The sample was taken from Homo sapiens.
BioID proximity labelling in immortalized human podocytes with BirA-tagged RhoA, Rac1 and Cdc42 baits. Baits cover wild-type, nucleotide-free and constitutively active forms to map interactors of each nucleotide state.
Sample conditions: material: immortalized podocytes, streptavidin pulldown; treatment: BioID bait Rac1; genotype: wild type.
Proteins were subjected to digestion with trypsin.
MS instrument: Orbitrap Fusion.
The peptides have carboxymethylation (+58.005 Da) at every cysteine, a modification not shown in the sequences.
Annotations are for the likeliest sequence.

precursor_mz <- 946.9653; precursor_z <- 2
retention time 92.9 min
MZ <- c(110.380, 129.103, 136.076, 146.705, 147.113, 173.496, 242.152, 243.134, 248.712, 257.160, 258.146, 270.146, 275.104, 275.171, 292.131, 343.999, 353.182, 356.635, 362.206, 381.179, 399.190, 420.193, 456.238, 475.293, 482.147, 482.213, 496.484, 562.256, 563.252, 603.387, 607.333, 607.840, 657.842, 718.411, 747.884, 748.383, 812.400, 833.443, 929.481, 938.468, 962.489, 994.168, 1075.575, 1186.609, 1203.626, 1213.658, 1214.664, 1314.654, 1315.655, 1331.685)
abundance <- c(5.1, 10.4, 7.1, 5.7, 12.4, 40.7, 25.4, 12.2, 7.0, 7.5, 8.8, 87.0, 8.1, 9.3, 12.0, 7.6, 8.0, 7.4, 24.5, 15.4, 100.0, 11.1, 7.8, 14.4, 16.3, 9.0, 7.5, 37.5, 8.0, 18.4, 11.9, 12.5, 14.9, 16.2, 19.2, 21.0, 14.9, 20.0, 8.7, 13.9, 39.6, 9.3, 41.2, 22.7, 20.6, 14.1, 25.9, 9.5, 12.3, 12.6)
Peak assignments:
  147.113 y1 +K
  275.171 y2 +Q
  362.206 y3 +S
  475.293 y4 +L
  603.387 y5 +K
  718.411 y6 +D
  833.443 y7 +D
  962.489 y8 +E
  1075.575 y9 +L
  1203.626 y10 +Q
  1331.685 y11 +Q
  747.884 y12 2+ +Y
  812.400 y13 2+ +E
  270.146 b2 +(+27.99)-QL
  399.190 b3 +E
  562.256 b4 +Y
  129.103 y1-H2O
  257.160 y2-H2O
  258.146 y2-NH3
  1186.609 y10-NH3
  1314.654 y11-NH3
  657.842 y11-NH3 2+
  381.179 b3-H2O
  242.152 a2
  938.468 prec-NH3 2+
  243.134 LE internal
  292.131 YQ internal
  420.193 YQQ internal
  136.076 immonium Y
  748.383 y12 2+ isotope
  1315.655 y11-NH3 isotope
Best hit: (+27.99)-QLEYQQLEDDKLSQK
Certainty: probable, 90%
Modified residues: formylation on the N-terminus | Elemental formula: C81H129N21O31 | Theoretical neutral mass: 1891.9163 Da | Matched intensity: 76% | Protein's organism: Homo sapiens | Measured neutral mass: 1891.916 Da | Order not fixed by the main ion series: Q1-L2